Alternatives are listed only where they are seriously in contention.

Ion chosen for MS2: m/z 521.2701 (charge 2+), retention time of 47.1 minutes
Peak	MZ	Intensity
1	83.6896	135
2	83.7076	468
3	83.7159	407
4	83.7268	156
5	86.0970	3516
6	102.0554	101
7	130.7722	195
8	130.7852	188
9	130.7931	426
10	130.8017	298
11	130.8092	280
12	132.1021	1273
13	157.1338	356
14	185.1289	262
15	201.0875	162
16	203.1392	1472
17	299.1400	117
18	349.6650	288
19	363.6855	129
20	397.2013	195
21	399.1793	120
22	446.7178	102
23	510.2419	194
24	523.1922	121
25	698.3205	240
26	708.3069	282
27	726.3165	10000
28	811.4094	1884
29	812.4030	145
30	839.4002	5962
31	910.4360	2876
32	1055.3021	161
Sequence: HRTDSEIAL [99%]
Modifications: none; Calculated monoisotopic mass: 1040.5251 Da; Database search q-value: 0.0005; Protein match: Coatomer subunit zeta-1 (COPZ1, P61923); Organism: Homo sapiens
Explained peaks:
86.0970 immonium L/I
102.0554 immonium E
132.1021 y1
185.1289 y2-H2O
203.1392 y2
299.1400 b5++
446.7178 b8-H2O++
510.2419 b4
698.3205 a6
708.3069 b6-H2O
726.3165 b6
811.4094 a7
839.4002 b7
910.4360 b8

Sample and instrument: The sample was obtained from Homo sapiens. Conditions of this sample: material: lung tumor tissue; clinical group: non-small cell lung carcinoma; extract: MHC class I immunoprecipitation (W6/32), eluted peptides. The peptides were analyzed without enzymatic digestion. Recorded on orbitrap.